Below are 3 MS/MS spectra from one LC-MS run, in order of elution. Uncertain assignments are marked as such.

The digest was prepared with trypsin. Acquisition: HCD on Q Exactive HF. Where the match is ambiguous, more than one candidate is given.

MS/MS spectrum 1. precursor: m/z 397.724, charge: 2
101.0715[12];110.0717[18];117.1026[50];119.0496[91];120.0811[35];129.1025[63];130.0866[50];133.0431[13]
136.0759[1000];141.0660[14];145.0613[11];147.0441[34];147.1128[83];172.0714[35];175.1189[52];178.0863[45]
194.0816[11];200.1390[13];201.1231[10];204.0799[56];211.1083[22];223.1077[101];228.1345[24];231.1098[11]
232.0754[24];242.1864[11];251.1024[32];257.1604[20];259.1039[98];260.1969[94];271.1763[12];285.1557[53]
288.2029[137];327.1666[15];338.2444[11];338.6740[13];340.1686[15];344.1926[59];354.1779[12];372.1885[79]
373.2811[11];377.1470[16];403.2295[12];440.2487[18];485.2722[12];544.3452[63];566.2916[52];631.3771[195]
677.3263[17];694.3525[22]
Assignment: YSGNILK
Confidence: 0.98
Peak identities:
ion	m/z
y1-H2O+	129.1025
y1-NH3+	130.0866
immonium Y	136.0759
int SG	145.0613
y1+	147.1128
int GN	172.0714
int NI-CO	200.1390
a2+	223.1077
int NI	228.1345
y2-H2O+	242.1864
b2+	251.1024
int SGN	259.1039
y2+	260.1969
int GNI	285.1557
int SGNI	372.1885
y3+	373.2811
y5+	544.3452
y6+	631.3771

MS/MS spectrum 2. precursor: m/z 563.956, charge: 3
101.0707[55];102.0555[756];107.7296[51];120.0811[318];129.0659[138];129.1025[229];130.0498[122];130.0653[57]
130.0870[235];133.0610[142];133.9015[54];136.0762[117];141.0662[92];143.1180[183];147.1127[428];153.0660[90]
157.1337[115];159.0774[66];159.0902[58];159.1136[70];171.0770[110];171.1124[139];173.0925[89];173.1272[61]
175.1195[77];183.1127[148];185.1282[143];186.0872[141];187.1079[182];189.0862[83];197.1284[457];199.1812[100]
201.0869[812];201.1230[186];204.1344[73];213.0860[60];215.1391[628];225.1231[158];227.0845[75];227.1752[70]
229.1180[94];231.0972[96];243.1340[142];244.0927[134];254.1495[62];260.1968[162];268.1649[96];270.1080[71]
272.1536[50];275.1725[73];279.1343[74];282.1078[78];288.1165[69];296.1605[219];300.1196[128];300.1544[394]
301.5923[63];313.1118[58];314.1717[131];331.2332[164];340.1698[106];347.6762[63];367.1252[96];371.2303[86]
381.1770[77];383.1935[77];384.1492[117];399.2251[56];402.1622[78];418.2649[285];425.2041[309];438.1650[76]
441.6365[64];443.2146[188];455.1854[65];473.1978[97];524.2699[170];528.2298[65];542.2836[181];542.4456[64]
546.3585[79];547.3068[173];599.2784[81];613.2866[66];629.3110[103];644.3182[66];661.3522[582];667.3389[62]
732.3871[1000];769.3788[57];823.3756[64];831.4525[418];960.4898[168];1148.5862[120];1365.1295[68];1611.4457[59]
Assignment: not identified

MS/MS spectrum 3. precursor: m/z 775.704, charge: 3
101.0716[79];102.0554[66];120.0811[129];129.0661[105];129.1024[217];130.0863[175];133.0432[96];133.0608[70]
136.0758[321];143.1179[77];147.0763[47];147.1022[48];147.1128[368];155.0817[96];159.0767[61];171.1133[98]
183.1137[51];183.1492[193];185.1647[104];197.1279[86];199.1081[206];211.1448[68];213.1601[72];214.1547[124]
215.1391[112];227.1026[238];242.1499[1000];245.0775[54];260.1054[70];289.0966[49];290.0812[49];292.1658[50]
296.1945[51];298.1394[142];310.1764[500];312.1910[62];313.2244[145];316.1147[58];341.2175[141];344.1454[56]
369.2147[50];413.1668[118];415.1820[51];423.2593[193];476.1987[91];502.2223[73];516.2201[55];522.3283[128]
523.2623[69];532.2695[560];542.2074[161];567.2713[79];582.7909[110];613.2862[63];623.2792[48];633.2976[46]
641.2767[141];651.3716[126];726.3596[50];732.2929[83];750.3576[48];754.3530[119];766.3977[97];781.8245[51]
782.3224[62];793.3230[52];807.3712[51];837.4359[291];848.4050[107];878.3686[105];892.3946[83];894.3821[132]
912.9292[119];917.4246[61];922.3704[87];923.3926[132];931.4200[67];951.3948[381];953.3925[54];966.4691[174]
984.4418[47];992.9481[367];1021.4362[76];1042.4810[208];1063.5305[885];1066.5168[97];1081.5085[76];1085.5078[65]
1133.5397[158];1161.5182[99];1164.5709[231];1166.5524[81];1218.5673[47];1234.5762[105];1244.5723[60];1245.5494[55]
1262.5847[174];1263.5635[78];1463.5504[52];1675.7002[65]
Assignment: AGIVC(cam)EGANGPITPEADEVLYK and a sodium ion in place of a proton (+21.982 Da), position not fixed by the fragments
Confidence: 0.90
Peak identities:
ion	m/z
a2+	101.0716
immonium E	102.0554
b2+	129.0661
y1-H2O+	129.1024
y1-NH3+	130.0863
immonium C(cam)	133.0432
immonium Y	136.0758
int GI-CO	143.1179
y2-NH3++	147.0763
y1+	147.1128
int GP	155.0817
int GI	171.1133
int PI-CO	183.1492
int IV-CO	185.1647
int IT-H2O	197.1279
int TP	199.1081
int PI	211.1448
int IV	213.1601
a3+	214.1547
int IT	215.1391
int PE	227.1026
b3+	242.1499
int DE	245.0775
int VC(cam)	260.1054
y2-H2O+	292.1658
int PEA	298.1394
y2+	310.1764
int PIT	312.1910
a4+	313.2244
int EAD	316.1147
b4+	341.2175
int DEV	344.1454
int GPIT	369.2147
int PEAD	413.1668
int ADEV	415.1820
y3+	423.2593
y4+	522.3283
y9-H2O++	523.2623
y9++	532.2695
int PEADE	542.2074
y10++	582.7909
int PEADEV	641.2767
y5+	651.3716
y6+	766.3977
y7+	837.4359
b9+	894.3821
y17++	912.9292
b10+	951.3948
y8+	966.4691
y18-NH3++	984.4418
y18++	992.9481
y19++	1042.4810
y9+	1063.5305
y10+	1164.5709
b13-H2O+	1244.5723
b13-NH3+	1245.5494
b13+	1262.5847